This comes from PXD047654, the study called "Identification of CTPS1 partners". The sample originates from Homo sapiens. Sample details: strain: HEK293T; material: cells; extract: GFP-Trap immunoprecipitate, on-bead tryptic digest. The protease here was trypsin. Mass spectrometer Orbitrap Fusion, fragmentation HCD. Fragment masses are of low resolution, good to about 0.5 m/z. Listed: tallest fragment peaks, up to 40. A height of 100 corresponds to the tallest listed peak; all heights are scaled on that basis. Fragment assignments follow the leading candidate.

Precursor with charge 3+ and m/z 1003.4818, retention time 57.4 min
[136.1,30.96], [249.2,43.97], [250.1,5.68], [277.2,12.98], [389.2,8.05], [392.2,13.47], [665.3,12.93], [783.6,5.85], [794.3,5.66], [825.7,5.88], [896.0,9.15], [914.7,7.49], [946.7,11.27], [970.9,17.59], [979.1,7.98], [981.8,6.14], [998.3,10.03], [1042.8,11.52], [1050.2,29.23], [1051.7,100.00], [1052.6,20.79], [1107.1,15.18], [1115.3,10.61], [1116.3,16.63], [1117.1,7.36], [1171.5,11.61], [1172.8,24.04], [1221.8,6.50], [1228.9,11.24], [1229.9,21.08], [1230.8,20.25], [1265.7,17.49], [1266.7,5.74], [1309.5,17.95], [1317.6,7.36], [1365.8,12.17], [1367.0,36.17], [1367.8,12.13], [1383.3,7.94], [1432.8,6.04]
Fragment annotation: 1317.6 (y10) | 896.0 (y14++) | 946.7 (y15++) | 1051.7 (y17++) | 1116.3 (y18++) | 1229.9 (y20++) | 1265.7 (y21++) | 1309.5 (y22++) | 1367.0 (y23++) | 277.2 (b2) | 392.2 (b3) | 1107.1 (y18-H2O++) | 249.2 (a2) | 665.3 (y5 or b6) | 1172.8 (y19++ or b20++) | 136.1 (immonium Y)
Proposed sequence: YIDSADLEPITSQEEPVRYHEAW(kyn)QK
Chance of being right: 75%
Precursor neutral mass: 3007.424 Da